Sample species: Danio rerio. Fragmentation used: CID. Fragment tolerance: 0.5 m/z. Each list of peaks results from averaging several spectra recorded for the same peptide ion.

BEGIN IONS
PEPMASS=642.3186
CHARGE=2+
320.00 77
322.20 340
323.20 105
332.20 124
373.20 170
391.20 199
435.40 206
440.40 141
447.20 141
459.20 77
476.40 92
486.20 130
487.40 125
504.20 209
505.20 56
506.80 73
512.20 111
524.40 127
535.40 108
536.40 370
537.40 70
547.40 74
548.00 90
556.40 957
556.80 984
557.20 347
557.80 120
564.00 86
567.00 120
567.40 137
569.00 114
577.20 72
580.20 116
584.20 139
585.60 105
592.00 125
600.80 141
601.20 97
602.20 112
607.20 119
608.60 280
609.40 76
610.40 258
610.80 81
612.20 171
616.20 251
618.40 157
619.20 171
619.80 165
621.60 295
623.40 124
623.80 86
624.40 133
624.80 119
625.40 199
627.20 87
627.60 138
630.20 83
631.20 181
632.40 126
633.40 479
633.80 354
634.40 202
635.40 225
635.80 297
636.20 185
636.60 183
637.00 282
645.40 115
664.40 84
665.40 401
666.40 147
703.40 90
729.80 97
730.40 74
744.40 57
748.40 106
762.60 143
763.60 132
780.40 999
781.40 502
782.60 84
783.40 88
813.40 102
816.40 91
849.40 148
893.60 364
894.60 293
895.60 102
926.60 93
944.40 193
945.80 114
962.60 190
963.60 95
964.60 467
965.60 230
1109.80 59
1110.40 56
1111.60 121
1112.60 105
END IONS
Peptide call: TAM(ox)ALDETLFR [99%]
Modified residues: oxidation on M3
Elemental formula: C55H90N14O19S
Share of listed intensity explained: 38%
Order taken from the database: F10-R11
Assigned peaks: y2 at 322.20; b4-H2O at 373.20; b4 at 391.20; y3 at 435.40; y4 at 536.40; y4+i at 537.40; y9-H2O^2 at 547.40; y9^2 at 556.40; y10^2 at 592.00; precursor-H2O^2 at 633.40; y5 at 665.40; y5+i at 666.40; b7-H2O at 730.40; b7 at 748.40; y6 at 780.40; y6+i at 781.40; b8 at 849.40; y7 at 893.60; b9 at 962.60; b9+i at 963.60; y8 at 964.60; y8+i at 965.60; y9 at 1111.60; y9+i at 1112.60